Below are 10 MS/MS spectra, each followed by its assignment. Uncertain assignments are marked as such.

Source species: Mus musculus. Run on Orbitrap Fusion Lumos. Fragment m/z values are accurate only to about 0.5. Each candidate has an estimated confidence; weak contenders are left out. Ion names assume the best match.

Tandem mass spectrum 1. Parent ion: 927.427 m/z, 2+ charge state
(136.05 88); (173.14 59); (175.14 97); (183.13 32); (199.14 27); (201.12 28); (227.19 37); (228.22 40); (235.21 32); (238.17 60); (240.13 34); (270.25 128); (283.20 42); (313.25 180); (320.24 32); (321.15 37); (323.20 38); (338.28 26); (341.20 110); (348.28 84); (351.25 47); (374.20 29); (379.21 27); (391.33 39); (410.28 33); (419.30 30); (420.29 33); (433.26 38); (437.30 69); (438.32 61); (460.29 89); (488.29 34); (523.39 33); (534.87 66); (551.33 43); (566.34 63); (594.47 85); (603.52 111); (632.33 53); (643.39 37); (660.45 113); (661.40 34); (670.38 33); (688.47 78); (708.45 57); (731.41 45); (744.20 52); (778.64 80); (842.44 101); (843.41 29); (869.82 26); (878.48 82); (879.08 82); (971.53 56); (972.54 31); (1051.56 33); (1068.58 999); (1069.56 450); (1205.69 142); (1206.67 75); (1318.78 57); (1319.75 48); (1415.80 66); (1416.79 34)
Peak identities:
- y1 +R, 175.14
- y2 +Y, 338.28
- y3 +V, 437.30
- y4 +E, 566.34
- y6 +FE, 842.44
- y7 +E, 971.53
- y8 +P, 1068.58
- y8²⁺, 534.87
- y9 +H, 1205.69
- y9²⁺, 603.52
- y10 +L, 1318.78
- y11 +P, 1415.80
- y11²⁺, 708.45
- b2 +SL, 201.12
- y2-H2O, 320.24
- y2-NH3, 321.15
- y3-H2O, 419.30
- y3-NH3, 420.29
- y8-NH3, 1051.56
- y9-H2O²⁺, 594.47
- y13-H3PO4²⁺, 778.64
- b2-H2O, 183.13
- b3-H3PO4, 270.25
- b4-H3PO4, 341.20
- b5-H3PO4, 438.32
- b6-H3PO4, 551.33
- b6-NH3, 632.33
- b7-H3PO4, 688.47
- a2, 173.14
- precursor-H3PO4²⁺, 878.48
- Y immonium, 136.05
- y6 13C, 843.41
- y7 13C, 972.54
- y8 13C, 1069.56
- y9 13C, 1206.67
- y11 13C, 1416.79
Sequence: SLS(+79.97)APLHPEFEEVYR
Estimated confidence: 0.95
Modified residues: phosphorylation on S3 | Order not shown by the fragments: S1-L2, S3-A4, F10-E11

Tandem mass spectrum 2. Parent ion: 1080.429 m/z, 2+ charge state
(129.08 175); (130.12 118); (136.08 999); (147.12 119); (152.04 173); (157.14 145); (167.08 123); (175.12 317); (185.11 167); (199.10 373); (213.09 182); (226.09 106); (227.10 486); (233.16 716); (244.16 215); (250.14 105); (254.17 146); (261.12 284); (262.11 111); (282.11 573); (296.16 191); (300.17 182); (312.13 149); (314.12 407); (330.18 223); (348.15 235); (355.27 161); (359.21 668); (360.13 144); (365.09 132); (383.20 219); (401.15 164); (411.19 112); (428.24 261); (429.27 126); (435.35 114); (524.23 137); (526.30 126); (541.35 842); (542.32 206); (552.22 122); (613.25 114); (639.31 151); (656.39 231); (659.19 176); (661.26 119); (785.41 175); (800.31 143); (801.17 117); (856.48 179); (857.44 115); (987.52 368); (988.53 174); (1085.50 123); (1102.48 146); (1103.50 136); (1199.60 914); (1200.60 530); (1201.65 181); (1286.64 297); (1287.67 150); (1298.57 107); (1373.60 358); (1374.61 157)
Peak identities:
- y3 +PSR, 359.21
- y4 +S(+79.97), 526.30
- y5 +L, 639.31
- y9, 1085.50
- b3 +DSP, 300.17
- y1-H2O, 157.14
- y2-H2O, 244.16
- y4-H3PO4, 428.24
- y5-H3PO4, 541.35
- y6-H3PO4, 656.39
- y7-H3PO4, 785.41
- y8-H3PO4, 856.48
- y9-H3PO4, 987.52
- y10-H3PO4, 1102.48
- y11-H3PO4, 1199.60
- y12-H3PO4, 1286.64
- y13-H3PO4, 1373.60
- b2-H2O, 185.11
- b3-H2O, 282.11
- a4, 435.35
- a6, 661.26
- y1 or a2, 175.12
- Y immonium, 136.08
- y3 13C, 360.13
- y8-H3PO4 13C, 857.44
- y9-H3PO4 13C, 988.53
- y12-H3PO4 13C, 1287.67
- y13-H3PO4 13C, 1374.61
Sequence: DSPYPESSPDMAEDLS(+79.97)PSR
Estimated confidence: 0.98
Modified residues: phosphorylation on S16 | Order not shown by the fragments: D1-P3, Y4-D10, M11-D14, P17-R19

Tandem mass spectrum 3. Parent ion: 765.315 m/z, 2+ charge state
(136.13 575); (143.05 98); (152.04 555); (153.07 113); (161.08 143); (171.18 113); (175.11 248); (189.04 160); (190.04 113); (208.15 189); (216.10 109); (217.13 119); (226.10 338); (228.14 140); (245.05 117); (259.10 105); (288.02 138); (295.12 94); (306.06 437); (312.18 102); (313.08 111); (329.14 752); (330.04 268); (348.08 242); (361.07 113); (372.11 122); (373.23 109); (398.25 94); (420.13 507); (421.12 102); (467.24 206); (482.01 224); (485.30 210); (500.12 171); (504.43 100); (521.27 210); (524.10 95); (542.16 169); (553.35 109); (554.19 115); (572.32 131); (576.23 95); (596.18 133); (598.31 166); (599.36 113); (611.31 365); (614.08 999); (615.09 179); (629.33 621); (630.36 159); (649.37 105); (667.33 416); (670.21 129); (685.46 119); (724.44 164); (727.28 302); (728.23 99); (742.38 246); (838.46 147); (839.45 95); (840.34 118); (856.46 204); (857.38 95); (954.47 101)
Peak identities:
- y1 +R, 175.11
- y3 +PG, 329.14
- y6 +SSS(+79.97), 670.21
- y7 +G, 727.28
- y8 +L, 840.34
- y9 +N, 954.47
- b2 +ST, 189.04
- b4 +GD, 361.07
- b6 +SQ, 576.23
- y3-NH3, 312.18
- y4-H3PO4, 398.25
- y5-H3PO4, 485.30
- y6-H3PO4, 572.32
- y7-H3PO4, 629.33
- y8-H3PO4, 742.38
- y9-H3PO4, 856.46
- b2-H2O, 171.18
- b3-H2O, 228.14
- a2, 161.08
- y7-H3PO4 13C, 630.36
- y7 13C, 728.23
- y9-H3PO4 13C, 857.38
Sequence: STGDSQNLGSSS(+79.97)PGR
Estimated confidence: 0.90
Modified residues: phosphorylation on S12 | Order not shown by the fragments: S1-T2, G3-D4, S5-Q6, S10-S12, P13-G14

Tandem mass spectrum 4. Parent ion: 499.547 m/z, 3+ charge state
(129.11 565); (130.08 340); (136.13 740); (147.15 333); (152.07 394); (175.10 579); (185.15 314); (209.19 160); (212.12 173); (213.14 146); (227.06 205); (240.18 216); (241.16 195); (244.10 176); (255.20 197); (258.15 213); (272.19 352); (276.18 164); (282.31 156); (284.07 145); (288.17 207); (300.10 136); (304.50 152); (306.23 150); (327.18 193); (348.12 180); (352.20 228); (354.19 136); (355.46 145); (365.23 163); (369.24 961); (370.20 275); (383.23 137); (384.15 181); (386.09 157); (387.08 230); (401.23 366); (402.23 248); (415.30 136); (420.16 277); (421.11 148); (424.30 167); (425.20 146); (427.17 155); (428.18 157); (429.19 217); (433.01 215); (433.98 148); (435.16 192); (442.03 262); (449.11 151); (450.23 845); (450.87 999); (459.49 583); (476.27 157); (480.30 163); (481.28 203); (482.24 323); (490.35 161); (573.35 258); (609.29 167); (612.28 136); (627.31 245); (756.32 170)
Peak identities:
- y1 +R, 175.10
- y2 +P, 272.19
- y3 +P, 369.24
- y3²⁺, 185.15
- y5 +EE, 627.31
- y6 +E, 756.32
- b5, 612.28
- y4-H2O, 480.30
- y4-NH3, 481.28
- y5-H2O, 609.29
- b2-H2O, 212.12
- b4-NH3, 428.18
- y3 13C, 370.20
Sequence: KTSQS(+79.97)EEEEPPR
Estimated confidence: 0.60
Close rivals: KTS(+79.97)QSEEEEPPR (0.25); KT(+79.97)SQSEEEEPPR (0.10)
Localization is not certain.

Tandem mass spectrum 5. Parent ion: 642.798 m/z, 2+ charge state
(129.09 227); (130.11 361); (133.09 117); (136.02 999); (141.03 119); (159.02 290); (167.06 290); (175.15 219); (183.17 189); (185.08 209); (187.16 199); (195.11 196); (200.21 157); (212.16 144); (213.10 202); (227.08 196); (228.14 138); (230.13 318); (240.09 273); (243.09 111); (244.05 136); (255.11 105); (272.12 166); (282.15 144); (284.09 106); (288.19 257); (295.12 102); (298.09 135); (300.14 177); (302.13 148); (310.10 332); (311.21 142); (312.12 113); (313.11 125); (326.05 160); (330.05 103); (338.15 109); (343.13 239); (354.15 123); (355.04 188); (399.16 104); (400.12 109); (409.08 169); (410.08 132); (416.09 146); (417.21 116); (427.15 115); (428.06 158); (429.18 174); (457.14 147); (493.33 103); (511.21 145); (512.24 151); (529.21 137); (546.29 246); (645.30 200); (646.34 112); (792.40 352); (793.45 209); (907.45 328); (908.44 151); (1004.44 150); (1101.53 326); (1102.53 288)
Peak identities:
- y1 +R, 175.15
- y2 +L, 288.19
- y3 +E, 417.21
- y4 +E, 546.29
- y5 +V, 645.30
- y6 +F, 792.40
- y7 +D, 907.45
- y8 +P, 1004.44
- y4-NH3, 529.21
- b2-H3PO4, 183.17
- y5 13C, 646.34
- y6 13C, 793.45
- y7 13C, 908.44
Sequence: LS(+79.97)PDFVEELR
Estimated confidence: 0.99
Modified residues: phosphorylation on S2 | Order not shown by the fragments: L1-S2

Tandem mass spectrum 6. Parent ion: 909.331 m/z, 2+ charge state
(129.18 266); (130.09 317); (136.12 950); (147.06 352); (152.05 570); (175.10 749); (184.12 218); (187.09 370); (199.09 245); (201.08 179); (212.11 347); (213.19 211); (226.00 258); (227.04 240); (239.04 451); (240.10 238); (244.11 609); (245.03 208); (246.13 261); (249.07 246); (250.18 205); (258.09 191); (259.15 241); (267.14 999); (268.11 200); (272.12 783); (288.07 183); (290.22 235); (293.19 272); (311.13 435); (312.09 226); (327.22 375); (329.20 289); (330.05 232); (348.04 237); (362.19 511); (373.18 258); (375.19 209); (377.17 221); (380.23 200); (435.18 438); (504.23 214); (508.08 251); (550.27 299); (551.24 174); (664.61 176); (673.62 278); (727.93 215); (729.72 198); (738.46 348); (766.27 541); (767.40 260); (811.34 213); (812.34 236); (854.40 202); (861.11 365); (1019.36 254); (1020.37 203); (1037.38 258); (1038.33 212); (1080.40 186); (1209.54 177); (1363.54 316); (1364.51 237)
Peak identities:
- y1 +R, 175.10
- y2 +D, 290.22
- y6, 766.27
- b2 +AD, 187.09
- b3 +G, 244.11
- y2-H2O, 272.12
- y9-H3PO4, 1037.38
- y12-H3PO4, 1363.54
- a4, 329.20
- y4 or b6-H2O, 550.27
- y6 13C, 767.40
- y9-H3PO4 13C, 1038.33
Sequence: ADGIPNDSS(+79.97)DSEMEDR
Estimated confidence: 0.50
Close rivals: ADGIPNDS(+79.97)SDSEMEDR (0.45)
Localization is not certain.

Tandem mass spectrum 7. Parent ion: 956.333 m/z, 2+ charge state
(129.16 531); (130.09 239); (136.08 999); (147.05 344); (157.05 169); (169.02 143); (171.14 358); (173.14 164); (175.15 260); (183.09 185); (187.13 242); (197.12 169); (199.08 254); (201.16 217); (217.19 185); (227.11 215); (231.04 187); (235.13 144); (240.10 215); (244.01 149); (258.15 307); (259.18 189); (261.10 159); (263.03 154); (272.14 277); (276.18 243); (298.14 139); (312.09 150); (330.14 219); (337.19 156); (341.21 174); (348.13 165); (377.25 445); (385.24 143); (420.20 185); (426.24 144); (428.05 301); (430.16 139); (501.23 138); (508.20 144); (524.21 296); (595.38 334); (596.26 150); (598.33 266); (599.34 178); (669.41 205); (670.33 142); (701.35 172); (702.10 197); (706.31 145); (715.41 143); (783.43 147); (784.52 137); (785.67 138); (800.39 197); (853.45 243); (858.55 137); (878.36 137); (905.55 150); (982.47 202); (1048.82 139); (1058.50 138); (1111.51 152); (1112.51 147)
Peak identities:
- y1 +K, 147.05
- y2 +E, 276.18
- y3 +T, 377.25
- y4 +F, 524.21
- y5 +A, 595.38
- y7 +EE, 853.45
- y8 +E, 982.47
- y9 +E, 1111.51
- b2 +VV, 199.08
- y1-H2O, 129.16
- y2-H2O, 258.15
- b3-H2O, 348.13
- a2, 171.14
- y5 13C, 596.26
Sequence: VVS(+79.97)S(+79.97)T(+79.97)SEEEEAFTEK
Estimated confidence: 0.35
Close rivals: VVS(+79.97)S(+79.97)TS(+79.97)EEEEAFTEK (0.30); VVS(+79.97)ST(+79.97)S(+79.97)EEEEAFTEK (0.15); VVSS(+79.97)T(+79.97)S(+79.97)EEEEAFTEK (0.15)
Localization is not certain.

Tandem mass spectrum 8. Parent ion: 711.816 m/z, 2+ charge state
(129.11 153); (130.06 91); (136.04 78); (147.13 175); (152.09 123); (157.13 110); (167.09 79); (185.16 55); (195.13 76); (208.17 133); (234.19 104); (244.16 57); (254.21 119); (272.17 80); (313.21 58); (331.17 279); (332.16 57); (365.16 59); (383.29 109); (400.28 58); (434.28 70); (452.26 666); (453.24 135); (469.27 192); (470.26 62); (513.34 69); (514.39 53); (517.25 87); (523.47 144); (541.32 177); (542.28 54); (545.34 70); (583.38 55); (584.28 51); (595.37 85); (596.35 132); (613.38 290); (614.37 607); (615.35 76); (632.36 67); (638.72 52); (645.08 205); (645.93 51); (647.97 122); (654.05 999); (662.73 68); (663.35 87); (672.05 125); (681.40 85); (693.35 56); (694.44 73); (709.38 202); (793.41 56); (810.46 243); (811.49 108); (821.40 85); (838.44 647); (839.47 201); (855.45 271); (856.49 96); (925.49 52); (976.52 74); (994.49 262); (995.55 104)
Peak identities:
- y1 +K, 147.13
- y2 +S, 234.19
- y3 +P, 331.17
- b2 +RP, 254.21
- b3 +E, 383.29
- b4 +S, 470.26
- b5 +A, 541.32
- b7 +PA, 709.38
- b8 +E, 838.44
- b9 +S, 925.49
- b11²⁺ +S(+79.97)P, 595.37
- y3-H2O, 313.21
- y4-H3PO4, 400.28
- y9-H3PO4, 855.45
- b3-H2O, 365.16
- b4-H2O, 452.26
- b8-NH3, 821.40
- b10-H3PO4, 994.49
- a5, 513.34
- a7, 681.40
- a8, 810.46
- a1 or y1-H2O, 129.11
- b5 13C, 542.28
- b8 13C, 839.47
- y9-H3PO4 13C, 856.49
- b10-H3PO4 13C, 995.55
Sequence: RPESAPAESS(+79.97)PSK
Estimated confidence: 0.95
Modified residues: phosphorylation on S10 | Order not shown by the fragments: R1-P2, P6-A7

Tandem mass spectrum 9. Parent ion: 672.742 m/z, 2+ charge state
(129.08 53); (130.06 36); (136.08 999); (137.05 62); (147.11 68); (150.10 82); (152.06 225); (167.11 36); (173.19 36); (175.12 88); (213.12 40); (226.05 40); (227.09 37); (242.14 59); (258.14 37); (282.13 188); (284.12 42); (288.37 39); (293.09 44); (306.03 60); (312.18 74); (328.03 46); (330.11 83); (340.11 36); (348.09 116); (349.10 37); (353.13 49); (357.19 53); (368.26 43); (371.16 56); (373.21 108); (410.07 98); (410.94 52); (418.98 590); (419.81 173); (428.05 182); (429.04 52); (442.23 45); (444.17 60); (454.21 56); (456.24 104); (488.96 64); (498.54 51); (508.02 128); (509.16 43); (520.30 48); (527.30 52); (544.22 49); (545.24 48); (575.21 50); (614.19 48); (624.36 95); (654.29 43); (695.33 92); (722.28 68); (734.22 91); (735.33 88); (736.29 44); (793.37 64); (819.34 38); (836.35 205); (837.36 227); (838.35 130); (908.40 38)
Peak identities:
- y1 +K, 147.11
- y3 +PE, 373.21
- y6 +PAT(+79.97), 722.28
- y7 +A, 793.37
- y8 +D, 908.40
- b2 +DG, 173.19
- b3 +S(+79.97), 340.11
- y1-H2O, 129.08
- y2-H2O, 258.14
- y4-H3PO4, 456.24
- y5-H3PO4, 527.30
- y6-H3PO4, 624.36
- y7-H3PO4, 695.33
- y7-H3PO4²⁺, 348.09
- b3-H3PO4, 242.14
- b4-H2O, 418.98
- b5-H3PO4, 454.21
- b4-H2O 13C, 419.81
Sequence: DGS(+79.97)PDAPAT(+79.97)PEK
Estimated confidence: 0.99
Modified residues: phosphorylation on S3 and phosphorylation on T9 | Order not shown by the fragments: D1-G2, P7-T9, P10-E11

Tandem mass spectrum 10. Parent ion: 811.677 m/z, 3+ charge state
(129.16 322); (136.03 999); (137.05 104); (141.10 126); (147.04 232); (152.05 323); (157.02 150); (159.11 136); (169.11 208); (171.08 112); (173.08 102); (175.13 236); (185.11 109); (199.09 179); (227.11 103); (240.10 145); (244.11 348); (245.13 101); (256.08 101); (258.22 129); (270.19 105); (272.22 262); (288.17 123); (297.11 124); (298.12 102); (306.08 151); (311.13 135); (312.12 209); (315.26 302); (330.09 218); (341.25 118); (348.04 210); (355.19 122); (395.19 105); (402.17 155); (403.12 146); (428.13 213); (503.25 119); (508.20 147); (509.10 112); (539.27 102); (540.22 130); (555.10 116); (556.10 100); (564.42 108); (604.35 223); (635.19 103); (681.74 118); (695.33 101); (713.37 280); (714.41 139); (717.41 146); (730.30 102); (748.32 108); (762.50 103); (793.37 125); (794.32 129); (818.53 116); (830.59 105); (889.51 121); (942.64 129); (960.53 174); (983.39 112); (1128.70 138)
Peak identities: nothing assigned
Sequence: none found